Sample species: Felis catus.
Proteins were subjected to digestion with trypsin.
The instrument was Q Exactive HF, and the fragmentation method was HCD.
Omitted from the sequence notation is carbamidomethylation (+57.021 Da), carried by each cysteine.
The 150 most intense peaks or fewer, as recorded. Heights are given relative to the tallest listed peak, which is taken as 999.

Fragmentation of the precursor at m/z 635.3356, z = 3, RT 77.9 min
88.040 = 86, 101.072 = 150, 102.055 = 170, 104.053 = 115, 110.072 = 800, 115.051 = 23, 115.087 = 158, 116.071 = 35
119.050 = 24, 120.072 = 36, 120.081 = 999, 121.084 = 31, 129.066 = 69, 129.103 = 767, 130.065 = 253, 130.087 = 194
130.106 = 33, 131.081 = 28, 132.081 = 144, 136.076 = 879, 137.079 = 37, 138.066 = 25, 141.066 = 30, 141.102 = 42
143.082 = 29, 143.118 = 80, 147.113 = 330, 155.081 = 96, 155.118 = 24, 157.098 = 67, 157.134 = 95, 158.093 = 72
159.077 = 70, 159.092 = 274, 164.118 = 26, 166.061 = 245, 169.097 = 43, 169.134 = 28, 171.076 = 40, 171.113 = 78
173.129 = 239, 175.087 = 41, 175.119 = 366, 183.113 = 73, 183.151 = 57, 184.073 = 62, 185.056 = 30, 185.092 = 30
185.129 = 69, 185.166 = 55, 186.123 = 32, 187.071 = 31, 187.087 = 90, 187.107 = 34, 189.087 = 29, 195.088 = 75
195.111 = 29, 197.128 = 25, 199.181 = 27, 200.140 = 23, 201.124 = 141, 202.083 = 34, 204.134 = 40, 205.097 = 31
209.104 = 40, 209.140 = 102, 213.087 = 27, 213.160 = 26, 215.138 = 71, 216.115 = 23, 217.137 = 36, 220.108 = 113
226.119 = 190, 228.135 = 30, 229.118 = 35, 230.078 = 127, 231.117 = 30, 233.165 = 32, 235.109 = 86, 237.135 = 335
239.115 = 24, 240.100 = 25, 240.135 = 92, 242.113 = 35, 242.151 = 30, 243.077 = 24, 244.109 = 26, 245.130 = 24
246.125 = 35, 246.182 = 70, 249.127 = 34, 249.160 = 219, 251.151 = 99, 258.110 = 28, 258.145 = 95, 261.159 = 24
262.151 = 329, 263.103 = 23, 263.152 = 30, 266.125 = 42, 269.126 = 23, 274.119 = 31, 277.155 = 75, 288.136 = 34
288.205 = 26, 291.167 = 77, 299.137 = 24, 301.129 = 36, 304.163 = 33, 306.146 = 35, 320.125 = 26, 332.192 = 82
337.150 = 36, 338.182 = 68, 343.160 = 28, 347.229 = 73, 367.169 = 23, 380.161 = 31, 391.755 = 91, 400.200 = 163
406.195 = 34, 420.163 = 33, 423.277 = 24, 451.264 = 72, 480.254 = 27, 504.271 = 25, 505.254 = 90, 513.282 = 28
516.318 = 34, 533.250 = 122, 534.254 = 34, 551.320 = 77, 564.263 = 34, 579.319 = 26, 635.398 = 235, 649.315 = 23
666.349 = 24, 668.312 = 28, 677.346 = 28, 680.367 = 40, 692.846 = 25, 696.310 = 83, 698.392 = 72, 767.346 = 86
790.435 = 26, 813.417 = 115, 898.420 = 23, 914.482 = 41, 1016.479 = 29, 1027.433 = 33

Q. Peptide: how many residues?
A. Peptide length = 18 residues.

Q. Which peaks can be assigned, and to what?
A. [(147.11, "y(1) +K"), (246.18, "y(2) +V"), (347.23, "y(3) +T"), (551.32, "y(5) +GF"), (698.39, "y(6) +F"), (813.42, "y(7) +D"), (201.12, "b(2) +IS"), (451.26, "b(4) +IH"), (680.37, "b(6) +QT"), (677.35, "b(13) 2+"), (129.10, "y(1)-H2O"), (130.09, "y(1)-NH3"), (183.11, "b(2)-H2O"), (173.13, "a(2)"), (184.07, "internal GSG-H2O"), (202.08, "internal GSG"), (240.14, "internal SGL-H2O"), (242.11, "internal PGS"), (258.15, "internal SGL"), (288.14, "internal GFT-H2O"), (299.14, "internal PGSG"), (306.15, "internal GFT"), (320.13, "internal DFG"), (338.18, "internal SIH"), (343.16, "internal TPGS"), (88.04, "imm D"), (101.07, "imm Q"), (110.07, "imm H"), (120.08, "imm F"), (121.08, "imm F 13C"), (130.11, "y(1)-H2O 13C")]

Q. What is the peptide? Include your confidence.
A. ISIHQTPGSGLDFGFTVK
ID confidence: 0.99

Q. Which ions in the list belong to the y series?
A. y1, y2, y3, y5, y6 and y7.

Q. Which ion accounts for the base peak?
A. m/z 120.081: imm F, the immonium ion of phenylalanine.